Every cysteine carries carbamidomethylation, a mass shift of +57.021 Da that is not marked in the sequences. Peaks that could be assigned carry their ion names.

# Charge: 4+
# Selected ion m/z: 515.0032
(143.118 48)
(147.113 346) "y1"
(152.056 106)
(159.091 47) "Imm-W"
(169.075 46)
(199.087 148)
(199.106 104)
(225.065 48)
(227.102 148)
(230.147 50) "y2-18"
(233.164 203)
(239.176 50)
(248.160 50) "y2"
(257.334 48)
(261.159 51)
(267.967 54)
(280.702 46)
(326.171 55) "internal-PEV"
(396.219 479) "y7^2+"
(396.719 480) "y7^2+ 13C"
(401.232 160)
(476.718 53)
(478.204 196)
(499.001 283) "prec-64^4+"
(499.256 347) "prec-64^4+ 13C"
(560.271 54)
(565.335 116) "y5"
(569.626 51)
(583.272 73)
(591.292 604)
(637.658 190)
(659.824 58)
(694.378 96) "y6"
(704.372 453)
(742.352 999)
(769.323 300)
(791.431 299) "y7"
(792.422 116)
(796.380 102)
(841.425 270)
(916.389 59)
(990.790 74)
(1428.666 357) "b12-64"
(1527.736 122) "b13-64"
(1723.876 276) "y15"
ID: M[Oxidation]WDRPNEALHPEVFATK [85%] / other [15%]
Molecular formula: C92H137N25O27S
Mass error: +0.0 ppm
Bond coverage: 6 of 16
Protein: Cytosolic carboxypeptidase 1 (ccpp-1, O76373)
Species: Caenorhabditis elegans
Measured neutral mass: 2055.984 Da
Residues whose order the peaks leave open: M1-W2, D3-H10, V13-A15

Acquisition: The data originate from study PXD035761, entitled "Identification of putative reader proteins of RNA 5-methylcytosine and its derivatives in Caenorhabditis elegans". The biological source of the sample is Caenorhabditis elegans. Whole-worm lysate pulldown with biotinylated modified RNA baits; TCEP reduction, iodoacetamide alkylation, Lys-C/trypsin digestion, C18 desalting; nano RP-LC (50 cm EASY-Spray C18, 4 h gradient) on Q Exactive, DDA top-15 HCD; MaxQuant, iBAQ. Proteolysis: trypsin. The instrument was Q Exactive. Fragments with a clear isotope pattern were recalculated as singly charged ions.